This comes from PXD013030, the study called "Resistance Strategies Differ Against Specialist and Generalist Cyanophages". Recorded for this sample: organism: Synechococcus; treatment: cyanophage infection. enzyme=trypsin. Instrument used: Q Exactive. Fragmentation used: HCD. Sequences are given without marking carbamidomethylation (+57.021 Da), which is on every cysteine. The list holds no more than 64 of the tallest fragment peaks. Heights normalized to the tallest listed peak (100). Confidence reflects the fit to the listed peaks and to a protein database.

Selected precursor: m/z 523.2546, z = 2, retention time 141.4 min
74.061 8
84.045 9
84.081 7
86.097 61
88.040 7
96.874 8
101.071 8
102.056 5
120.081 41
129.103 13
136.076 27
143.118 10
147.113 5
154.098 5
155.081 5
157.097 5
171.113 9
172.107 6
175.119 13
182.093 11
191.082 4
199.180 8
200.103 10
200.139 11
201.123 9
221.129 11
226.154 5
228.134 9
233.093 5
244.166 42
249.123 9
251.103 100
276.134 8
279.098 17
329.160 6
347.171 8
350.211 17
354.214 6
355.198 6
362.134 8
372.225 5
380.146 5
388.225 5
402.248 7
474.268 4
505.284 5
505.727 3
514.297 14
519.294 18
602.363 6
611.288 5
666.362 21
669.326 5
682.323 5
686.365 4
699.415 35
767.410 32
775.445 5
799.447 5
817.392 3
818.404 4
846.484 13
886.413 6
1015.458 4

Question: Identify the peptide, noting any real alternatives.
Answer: DYTFFQPK, confident

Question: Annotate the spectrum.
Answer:
a2	251.10
y2	244.17
immonium F	120.08
y6	767.41
immonium Y	136.08
y5	666.36
y4	519.29
b2	279.10
y1-18	129.10
int(TF-28)	221.13
immonium Q-17	84.05
int(TF)	249.12
immonium Q	101.07
immonium T	74.06
int(FQ)	276.13
b3-18	362.13
a1	88.04
immonium K-17	84.08
y3-17	355.20
y3-18	354.21
y1	147.11
y3	372.23
y2-18	226.15
b3	380.15
Probable co-eluting peptide: VGGLNLEGFASPHDR (3+), giving b2 157.10, y1 175.12, y5 611.29, y6 682.32, y8 886.41, y9 1015.46